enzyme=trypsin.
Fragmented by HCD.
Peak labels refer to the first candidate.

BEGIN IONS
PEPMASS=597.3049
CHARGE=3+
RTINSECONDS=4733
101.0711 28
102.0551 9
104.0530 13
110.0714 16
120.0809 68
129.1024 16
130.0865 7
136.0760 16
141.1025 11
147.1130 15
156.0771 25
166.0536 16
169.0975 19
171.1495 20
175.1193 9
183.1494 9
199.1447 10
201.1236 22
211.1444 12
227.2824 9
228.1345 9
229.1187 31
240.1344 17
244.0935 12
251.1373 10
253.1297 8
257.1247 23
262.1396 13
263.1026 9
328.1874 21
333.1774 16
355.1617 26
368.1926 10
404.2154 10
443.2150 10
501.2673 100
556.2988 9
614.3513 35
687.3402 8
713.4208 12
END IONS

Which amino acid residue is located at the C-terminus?
K = lysine.

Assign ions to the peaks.
- immonium Q, 101.0711
- immonium E, 102.0551
- immonium M, 104.0530
- immonium F, 120.0809
- y1-H2O, 129.1024
- y1-NH3, 130.0865
- PA-CO internal, 141.1025
- y1, 147.1130
- PA internal, 169.0975
- VV-CO internal, 171.1495
- IP-CO internal, 183.1494
- VV internal, 199.1447
- a2, 201.1236
- IP internal, 211.1444
- QV internal, 228.1345
- b2, 229.1187
- PAA internal, 240.1344
- DQ internal, 244.0935
- y5²⁺, 251.1373
- y2, 262.1396
- FD internal, 263.1026
- b3, 328.1874
- y3, 333.1774
- PAAD internal, 355.1617
- y4, 404.2154
- DVVE internal, 443.2150
- y5, 501.2673
- b5, 556.2988
- y6, 614.3513
- b6, 687.3402
- y7, 713.4208

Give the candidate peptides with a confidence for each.
IDVVEMFDQVIPAADK (confidence 0.99)

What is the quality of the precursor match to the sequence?
Theoretical m/z = 597.3062, thus error = -2.2 ppm.